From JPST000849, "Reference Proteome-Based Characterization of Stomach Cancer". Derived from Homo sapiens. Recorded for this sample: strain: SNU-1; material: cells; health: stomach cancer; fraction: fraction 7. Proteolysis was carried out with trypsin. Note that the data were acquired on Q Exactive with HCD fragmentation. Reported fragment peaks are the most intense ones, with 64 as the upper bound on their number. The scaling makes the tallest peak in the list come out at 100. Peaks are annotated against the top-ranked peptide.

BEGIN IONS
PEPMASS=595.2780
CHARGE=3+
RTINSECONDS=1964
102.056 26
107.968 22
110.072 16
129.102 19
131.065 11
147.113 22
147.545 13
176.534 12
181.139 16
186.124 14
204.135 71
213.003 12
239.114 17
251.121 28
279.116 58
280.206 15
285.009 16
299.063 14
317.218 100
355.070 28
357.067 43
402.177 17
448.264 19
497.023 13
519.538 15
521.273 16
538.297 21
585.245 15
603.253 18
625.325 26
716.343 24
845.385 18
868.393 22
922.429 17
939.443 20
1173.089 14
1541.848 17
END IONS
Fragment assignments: 181.139 (y1) | 280.206 (y2) | 538.297 (y4) | 625.325 (y5) | 868.393 (y7) | 939.443 (y8) | 239.114 (b2) | 402.177 (b3) | 603.253 (b5) | 716.343 (b6) | 845.385 (b7) | 521.273 (y4-NH3) | 922.429 (y8-NH3) | 585.245 (b5-H2O) | 102.056 (E immonium) | 110.072 (H immonium)
Proposed sequence: THYSNIEANESEEVR[Label:13C(6)]
Est. probability: 99%
Close rivals: none
Modified residues: a heavy SILAC label on R15 | Molecular formula: C67[13C]6H112N22O30 | Precursor mass error: +0.3 ppm | Share of listed intensity explained: 35% | Bond coverage: 10 of 14 | From protein: Calpain small subunit 1 (CAPNS1, P04632) | Location: 85-99 | Residues the ladder does not order: T1-H2, S4-N5, N9-E10